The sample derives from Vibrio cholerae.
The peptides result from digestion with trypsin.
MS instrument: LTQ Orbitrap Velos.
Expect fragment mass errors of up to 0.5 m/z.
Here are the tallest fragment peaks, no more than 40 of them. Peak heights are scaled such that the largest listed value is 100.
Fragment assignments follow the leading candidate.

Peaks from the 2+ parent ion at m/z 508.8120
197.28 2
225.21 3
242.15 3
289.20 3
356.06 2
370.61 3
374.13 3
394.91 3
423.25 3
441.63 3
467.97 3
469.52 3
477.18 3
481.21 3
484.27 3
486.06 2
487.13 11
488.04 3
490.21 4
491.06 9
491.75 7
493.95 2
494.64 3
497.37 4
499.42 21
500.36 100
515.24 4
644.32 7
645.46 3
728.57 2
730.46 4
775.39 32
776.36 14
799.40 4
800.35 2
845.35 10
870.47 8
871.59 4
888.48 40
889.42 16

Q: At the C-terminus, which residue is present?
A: The residue is lysine (K).

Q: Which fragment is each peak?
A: 888.48 -> y8, 775.39 -> y7, 499.42 -> parent-18(2+), 889.42 -> y8 iso1, 776.36 -> y7 iso1, 644.32 -> y6, 799.40 -> b7, 515.24 -> y5, 242.15 -> b2, 289.20 -> y3, 645.46 -> y6 iso1, 225.21 -> b2-17, 484.27 -> b4-18, 800.35 -> b7 iso1, 356.06 -> b3-17

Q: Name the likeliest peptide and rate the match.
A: KLMEILAAK
Assignment confidence: very strong, 99%

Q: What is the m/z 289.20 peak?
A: m/z 289.20 is due to y3, that is, the last 3 residues (AAK), charge 1+.

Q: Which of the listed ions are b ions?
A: b2 and b7.

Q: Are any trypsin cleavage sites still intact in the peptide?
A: 1 missed: after K1.

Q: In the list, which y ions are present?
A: y3, y5, y6, y7 and y8.